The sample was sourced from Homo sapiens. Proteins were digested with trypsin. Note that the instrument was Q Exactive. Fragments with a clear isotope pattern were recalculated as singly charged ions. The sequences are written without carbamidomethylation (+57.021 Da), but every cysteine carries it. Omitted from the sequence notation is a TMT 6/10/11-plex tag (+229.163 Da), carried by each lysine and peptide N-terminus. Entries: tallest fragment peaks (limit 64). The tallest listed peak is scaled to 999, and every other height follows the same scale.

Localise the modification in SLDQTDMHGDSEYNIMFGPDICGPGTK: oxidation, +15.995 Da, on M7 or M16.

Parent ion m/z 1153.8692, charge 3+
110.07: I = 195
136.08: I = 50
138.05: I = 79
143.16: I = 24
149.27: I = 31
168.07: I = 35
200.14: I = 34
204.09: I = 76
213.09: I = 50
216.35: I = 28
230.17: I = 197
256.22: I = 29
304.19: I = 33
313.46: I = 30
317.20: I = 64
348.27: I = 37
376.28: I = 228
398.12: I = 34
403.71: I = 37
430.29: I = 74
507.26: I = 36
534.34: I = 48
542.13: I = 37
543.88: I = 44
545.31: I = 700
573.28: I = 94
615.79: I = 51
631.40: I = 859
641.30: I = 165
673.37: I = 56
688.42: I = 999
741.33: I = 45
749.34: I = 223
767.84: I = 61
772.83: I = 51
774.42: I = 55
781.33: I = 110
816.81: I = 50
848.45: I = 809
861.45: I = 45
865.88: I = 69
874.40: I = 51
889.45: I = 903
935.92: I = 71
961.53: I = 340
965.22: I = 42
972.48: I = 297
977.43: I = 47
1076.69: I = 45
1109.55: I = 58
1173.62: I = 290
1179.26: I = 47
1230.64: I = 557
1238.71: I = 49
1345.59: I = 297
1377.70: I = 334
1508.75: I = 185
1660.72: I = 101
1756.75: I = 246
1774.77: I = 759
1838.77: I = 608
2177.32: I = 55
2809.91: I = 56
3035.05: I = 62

The peptide is SLDQTDM[+15.9949]HGDSEYNIMFGPDICGPGTK, with the modification on M7. M7, not M16, is consistent with b10+ at 1345.59, y12+ at 1508.75 and b14+ at 1838.77.

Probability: 98%
Peak annotations:
  688.42 y5+
  889.45 b6+
  631.40 y4+
  848.45 y6+
  1774.77 b14-CH4SO+
  545.31 b3+
  1838.77 b14+
  1230.64 y10+
  961.53 y7+
  1377.70 y11+
  1345.59 b10+
  972.48 b7-CH4SO+
  1173.62 y9+
  376.28 y1+
  230.17 intact tag
  110.07 imm H
  1508.75 y12+
  781.33 b12++
  430.29 b2+
  317.20 b1+
  673.37 b4+
  774.42 b5+
  615.79 b9++
  213.09 int. PD
  136.08 imm Y
  534.34 y3+